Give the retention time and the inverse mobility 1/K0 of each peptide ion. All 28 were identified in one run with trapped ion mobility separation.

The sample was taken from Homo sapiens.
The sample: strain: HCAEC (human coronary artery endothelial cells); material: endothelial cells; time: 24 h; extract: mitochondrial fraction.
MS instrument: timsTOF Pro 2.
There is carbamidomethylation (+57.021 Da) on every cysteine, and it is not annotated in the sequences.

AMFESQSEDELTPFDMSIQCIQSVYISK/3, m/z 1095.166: 51.6 min, 1/K0 1.068
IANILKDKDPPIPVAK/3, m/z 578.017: 26.1 min, 1/K0 0.805
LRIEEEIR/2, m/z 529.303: 15.7 min, 1/K0 0.875
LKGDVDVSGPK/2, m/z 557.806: 9.7 min, 1/K0 0.883
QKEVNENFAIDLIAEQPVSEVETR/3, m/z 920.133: 43.0 min, 1/K0 1.015
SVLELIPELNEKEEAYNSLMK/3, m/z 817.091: 46.5 min, 1/K0 0.943
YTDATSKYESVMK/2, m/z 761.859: 15.0 min, 1/K0 1.035
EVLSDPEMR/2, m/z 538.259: 16.8 min, 1/K0 0.853
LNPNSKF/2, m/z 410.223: 11.7 min, 1/K0 0.747
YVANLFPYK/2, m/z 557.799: 30.9 min, 1/K0 0.855
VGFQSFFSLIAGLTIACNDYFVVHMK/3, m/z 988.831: 54.5 min, 1/K0 1.163
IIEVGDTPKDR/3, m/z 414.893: 11.9 min, 1/K0 0.739
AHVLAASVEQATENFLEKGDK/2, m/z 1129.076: 36.3 min, 1/K0 1.349
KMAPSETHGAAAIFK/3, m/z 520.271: 13.3 min, 1/K0 0.833
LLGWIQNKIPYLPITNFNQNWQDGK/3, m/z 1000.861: 50.9 min, 1/K0 1.028
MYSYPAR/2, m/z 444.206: 11.5 min, 1/K0 0.774
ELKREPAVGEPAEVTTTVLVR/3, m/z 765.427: 27.3 min, 1/K0 0.925
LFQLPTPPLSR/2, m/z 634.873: 42.0 min, 1/K0 0.922
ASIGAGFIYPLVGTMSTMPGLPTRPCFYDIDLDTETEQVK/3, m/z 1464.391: 52.4 min, 1/K0 1.351
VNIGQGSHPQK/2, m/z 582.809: 7.5 min, 1/K0 0.908
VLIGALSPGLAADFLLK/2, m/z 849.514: 52.3 min, 1/K0 1.122
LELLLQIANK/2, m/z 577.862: 41.0 min, 1/K0 0.878
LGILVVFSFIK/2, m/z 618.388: 53.2 min, 1/K0 0.921
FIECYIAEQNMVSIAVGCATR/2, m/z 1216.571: 46.9 min, 1/K0 1.249
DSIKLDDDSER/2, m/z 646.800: 11.6 min, 1/K0 0.913
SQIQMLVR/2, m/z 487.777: 28.6 min, 1/K0 0.815
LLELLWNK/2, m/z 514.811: 41.8 min, 1/K0 0.830
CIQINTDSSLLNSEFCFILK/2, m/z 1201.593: 51.5 min, 1/K0 1.285